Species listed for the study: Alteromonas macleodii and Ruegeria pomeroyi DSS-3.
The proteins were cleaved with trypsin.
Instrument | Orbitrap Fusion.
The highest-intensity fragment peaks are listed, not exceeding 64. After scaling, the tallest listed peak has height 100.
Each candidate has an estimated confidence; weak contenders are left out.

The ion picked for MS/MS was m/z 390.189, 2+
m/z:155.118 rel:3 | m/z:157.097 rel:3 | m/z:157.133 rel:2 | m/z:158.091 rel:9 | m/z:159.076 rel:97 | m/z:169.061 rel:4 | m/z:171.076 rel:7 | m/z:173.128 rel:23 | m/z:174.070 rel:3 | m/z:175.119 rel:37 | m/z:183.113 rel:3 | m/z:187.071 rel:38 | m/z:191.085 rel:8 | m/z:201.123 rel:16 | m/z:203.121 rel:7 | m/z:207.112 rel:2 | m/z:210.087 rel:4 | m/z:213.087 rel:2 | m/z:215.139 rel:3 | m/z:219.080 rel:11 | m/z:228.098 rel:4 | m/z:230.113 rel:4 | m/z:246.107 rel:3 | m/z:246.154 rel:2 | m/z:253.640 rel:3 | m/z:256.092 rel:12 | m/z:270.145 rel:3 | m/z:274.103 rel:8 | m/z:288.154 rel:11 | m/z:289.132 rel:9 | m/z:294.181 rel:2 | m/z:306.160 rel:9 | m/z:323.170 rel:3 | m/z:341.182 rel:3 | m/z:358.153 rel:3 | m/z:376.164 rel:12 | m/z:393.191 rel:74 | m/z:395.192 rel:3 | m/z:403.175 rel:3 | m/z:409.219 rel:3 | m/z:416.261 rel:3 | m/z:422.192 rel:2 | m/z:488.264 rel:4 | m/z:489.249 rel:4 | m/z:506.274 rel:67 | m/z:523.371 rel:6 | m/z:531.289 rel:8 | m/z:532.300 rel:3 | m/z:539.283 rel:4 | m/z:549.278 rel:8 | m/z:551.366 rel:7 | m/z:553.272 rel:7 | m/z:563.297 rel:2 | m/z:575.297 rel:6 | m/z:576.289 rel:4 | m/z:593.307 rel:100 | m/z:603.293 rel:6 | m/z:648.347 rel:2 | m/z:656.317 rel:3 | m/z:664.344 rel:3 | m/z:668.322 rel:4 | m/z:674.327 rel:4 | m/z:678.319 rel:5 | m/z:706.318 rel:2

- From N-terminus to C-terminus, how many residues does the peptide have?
  7 residues in total.

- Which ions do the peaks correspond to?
  y1 (175.119), y2 (306.160), y3 (393.191), y4 (506.274), y4++ (253.640), y5 (593.307), y6 (664.344), b2 (187.071), b3 (274.103), y1-NH3 (158.091), y2-NH3 (289.132), y3-NH3 (376.164), y4-H2O (488.264), y4-NH3 (489.249), y5-H2O (575.297), y5-H2O++ (288.154), b2-H2O (169.061), b3-H2O (256.092), a2 (159.076), a3 (246.107), int. SL-CO (173.128), int. SL-H2O (183.113), int. SM-CO (191.085), int. SL (201.123), int. SM (219.080)

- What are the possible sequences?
  #1 DASLSMR - 0.99

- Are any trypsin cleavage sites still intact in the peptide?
  No site was missed.